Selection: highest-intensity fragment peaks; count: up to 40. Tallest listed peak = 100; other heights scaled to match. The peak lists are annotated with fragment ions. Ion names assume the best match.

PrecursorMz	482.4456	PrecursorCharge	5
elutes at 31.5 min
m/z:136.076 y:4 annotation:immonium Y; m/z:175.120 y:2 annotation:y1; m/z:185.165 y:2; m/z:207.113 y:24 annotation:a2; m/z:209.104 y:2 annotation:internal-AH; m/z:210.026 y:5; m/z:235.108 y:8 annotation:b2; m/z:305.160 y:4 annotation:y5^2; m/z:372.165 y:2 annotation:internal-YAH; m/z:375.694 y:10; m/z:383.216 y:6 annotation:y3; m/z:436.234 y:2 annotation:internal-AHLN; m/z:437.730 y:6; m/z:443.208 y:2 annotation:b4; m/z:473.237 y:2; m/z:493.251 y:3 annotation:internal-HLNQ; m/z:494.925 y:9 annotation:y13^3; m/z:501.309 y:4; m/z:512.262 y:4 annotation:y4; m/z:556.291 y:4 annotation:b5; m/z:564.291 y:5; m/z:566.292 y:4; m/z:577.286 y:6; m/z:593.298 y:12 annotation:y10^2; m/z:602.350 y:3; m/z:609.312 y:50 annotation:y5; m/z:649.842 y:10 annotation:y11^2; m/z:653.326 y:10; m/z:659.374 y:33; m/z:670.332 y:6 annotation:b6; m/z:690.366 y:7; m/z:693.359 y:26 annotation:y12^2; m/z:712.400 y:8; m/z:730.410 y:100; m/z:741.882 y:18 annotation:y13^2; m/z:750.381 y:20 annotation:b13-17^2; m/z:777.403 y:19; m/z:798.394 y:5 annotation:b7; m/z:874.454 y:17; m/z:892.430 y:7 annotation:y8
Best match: AYAHLNQQPSLHRPADPEHAR
How sure: 99%
Precursor mass error: +0.9 ppm; Explained intensity: 49%; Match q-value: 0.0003; Protein: AB hydrolase-1 domain-containing protein (CHLRE_06g278119v5, A0A2K3DNW7); Location: 27-47; Precursor neutral mass: 2407.192 Da; Order taken from the database: A1-Y2, A3-H4, H12-R13, P14-D16, H19-A20

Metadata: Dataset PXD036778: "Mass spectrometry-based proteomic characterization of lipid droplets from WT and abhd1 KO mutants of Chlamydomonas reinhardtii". The sample material stems from Chlamydomonas reinhardtii. The sample: material: isolated lipid droplets; treatment: nitrogen starvation; genotype: abhd1-2 knockout. The proteins underwent trypsin digestion. The instrument used was Q Exactive HF.